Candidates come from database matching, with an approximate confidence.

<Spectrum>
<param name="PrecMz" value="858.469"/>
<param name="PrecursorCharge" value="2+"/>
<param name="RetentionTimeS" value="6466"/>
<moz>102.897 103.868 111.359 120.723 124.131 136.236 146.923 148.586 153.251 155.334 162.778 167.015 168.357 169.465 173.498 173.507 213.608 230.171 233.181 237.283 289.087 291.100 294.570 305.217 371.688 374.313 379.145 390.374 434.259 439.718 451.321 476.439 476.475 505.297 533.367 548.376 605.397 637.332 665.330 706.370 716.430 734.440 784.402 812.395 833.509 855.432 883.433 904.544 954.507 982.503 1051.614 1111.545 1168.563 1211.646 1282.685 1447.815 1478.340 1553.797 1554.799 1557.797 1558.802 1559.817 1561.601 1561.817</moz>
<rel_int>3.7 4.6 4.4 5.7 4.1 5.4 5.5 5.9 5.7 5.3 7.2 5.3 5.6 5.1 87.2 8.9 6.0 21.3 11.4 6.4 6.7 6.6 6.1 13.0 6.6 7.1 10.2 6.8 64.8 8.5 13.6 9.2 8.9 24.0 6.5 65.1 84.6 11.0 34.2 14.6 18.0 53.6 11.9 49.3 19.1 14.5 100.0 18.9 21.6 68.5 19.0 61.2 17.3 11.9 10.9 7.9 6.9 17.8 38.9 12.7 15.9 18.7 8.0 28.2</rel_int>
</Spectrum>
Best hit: [TMTpro]-EAC[Carbamidomethyl]FAVEGPK[TMTpro] (prob. 99%)
Mods: a TMTpro tag on the N-terminus, carbamidomethylation on C3 and a TMTpro tag on K10; Bond coverage: 9 of 9; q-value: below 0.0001; Protein match: Albumin (ALB, P02769); Residues: 588-597
What each peak is: 305.217 tag ion, 379.145 internal AC[Carbamidomethyl]F, 434.259 b1, 451.321 y1, 505.297 b2, 548.376 y2, 605.397 y3, 637.332 a3, 665.330 b3, 716.430 y4-18, 734.440 y4, 784.402 a4, 812.395 b4, 833.509 y5, 883.433 b5, 904.544 y6, 954.507 a6, 982.503 b6, 1051.614 y7, 1111.545 b7, 1168.563 b8, 1211.646 y8, 1282.685 y9

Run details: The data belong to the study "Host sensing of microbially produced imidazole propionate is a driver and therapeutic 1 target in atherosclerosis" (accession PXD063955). The sample is from Mus musculus. Enzymatic digestion was performed using trypsin. The spectra come from Orbitrap Fusion, and fragmentation was by HCD.